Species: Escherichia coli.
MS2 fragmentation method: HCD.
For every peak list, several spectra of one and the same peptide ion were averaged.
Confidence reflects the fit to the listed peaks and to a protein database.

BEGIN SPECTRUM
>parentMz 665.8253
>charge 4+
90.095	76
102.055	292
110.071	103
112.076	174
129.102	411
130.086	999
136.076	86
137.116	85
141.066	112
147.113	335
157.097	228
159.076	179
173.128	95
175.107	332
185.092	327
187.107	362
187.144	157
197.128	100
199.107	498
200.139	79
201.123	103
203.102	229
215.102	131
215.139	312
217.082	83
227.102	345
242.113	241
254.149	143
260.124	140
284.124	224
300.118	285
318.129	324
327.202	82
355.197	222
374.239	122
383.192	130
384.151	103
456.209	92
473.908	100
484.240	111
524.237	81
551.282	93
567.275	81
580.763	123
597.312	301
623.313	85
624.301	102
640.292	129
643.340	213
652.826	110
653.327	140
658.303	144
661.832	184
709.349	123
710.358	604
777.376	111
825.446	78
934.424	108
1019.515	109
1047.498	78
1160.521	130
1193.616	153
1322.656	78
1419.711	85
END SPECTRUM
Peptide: TTDVTGT(+114.04)IELPEGVEMVMPGDNIK
P(correct): 90%
Modifications: a diglycine remnant of ubiquitin on T7; Elemental formula: C112H186N28O42S2; Order not shown by the fragments: V4-M18, P19-D21, N22-I23
Peak assignments: 102.055 [imm(E)], 129.102 [y(1)-H2O], 130.086 [y(1)-NH3], 147.113 [y(1)], 175.107 [a(2)], 185.092 [b(2)-H2O], 203.102 [b(2)], 284.124 [int. PEG], 300.118 [b(3)-H2O], 318.129 [b(3)], 374.239 [y(3)], 383.192 [int. PEGV], 384.151 [int. PGDN], 643.340 [y(6)]